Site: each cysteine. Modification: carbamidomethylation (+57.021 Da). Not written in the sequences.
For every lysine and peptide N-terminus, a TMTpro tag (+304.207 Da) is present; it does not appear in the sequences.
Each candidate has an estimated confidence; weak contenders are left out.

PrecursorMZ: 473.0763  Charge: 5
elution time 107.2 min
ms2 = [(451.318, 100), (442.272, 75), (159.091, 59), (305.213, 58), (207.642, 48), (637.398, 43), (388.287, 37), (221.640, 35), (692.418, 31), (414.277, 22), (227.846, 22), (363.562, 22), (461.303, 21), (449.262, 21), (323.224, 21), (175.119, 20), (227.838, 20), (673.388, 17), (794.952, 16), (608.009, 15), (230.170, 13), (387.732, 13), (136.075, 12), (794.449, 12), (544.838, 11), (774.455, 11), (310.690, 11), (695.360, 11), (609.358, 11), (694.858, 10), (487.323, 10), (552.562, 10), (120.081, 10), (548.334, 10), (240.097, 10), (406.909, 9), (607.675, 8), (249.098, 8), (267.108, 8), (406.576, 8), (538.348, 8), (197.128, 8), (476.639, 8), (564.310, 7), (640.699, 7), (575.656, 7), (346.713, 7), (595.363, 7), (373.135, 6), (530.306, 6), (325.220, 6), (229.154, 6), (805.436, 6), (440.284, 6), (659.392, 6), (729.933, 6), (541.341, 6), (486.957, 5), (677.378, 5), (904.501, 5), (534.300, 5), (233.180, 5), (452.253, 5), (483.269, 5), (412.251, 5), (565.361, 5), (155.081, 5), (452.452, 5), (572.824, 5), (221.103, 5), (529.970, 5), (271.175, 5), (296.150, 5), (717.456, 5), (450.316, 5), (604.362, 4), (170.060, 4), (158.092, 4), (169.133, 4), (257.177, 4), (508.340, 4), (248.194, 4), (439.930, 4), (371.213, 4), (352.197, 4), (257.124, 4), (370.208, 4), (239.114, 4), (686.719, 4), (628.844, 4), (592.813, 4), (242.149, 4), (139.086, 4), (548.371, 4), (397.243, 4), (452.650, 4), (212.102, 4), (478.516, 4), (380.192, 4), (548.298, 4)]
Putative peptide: HVKDEQIEHWK, probability 99%
Modified residues: only the fixed ones
Precursor mass error: +1.2 ppm
Matched intensity: 61%
Bonds covered: 10 of 10
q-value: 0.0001
Assignments: W immonium (159.091), b1 2+ (221.640), internal-EH-CO (239.114), internal-QI (242.149), internal-EH-H2O (249.098), internal-EH (267.108), b2 2+ (271.175), tag ion (305.213), y2-NH3 2+ (310.690), b3 3+ (325.220), b4 3+ (363.562), internal-DEQ (373.135), internal-IEH (380.192), y3 2+ (387.732), b5 3+ (406.576), b5 3+ isotope (406.909), a1 (414.277), b1 (442.272), b6 3+ (449.262), y1 (451.318), y4 2+ (452.253), b7 3+ (486.957), b3 2+ (487.323), b8 3+ (529.970), b8 3+ isotope (530.306), b2 (541.341), b4 2+ (544.838), internal-KD (548.334), y6-NH3 2+ (564.310), y6 2+ (572.824), b9 3+ (575.656), y9 3+ (607.675), y9 3+ isotope (608.009), b5 2+ (609.358), y2 (637.398), y10 3+ (640.699), b6 2+ (673.388), internal-KDE (677.378), y8 2+ (694.858), y8 2+ isotope (695.360), b7 2+ (729.933), y3 (774.455), b8 2+ (794.449), b8 2+ isotope (794.952), internal-KDEQ (805.436)

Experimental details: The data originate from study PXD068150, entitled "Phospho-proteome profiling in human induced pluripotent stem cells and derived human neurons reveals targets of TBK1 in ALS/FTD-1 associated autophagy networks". In terms of species, the sample is from Homo sapiens. The study identifies TBK1 phosphorylation targets linked to ALS/FTD by comparing isogenic induced pluripotent stem cell lines with different TBK1 genotypes, both as proliferating stem cells and as induced excitatory neurons. Samples were multiplexed with TMTpro 18-plex labels and analysed by phosphoproteomics normalised to protein abundance. Recorded for this sample: method: TMTpro 18-plex, Orbitrap HCD MS2. The sample was digested using trypsin. Fragmented by HCD.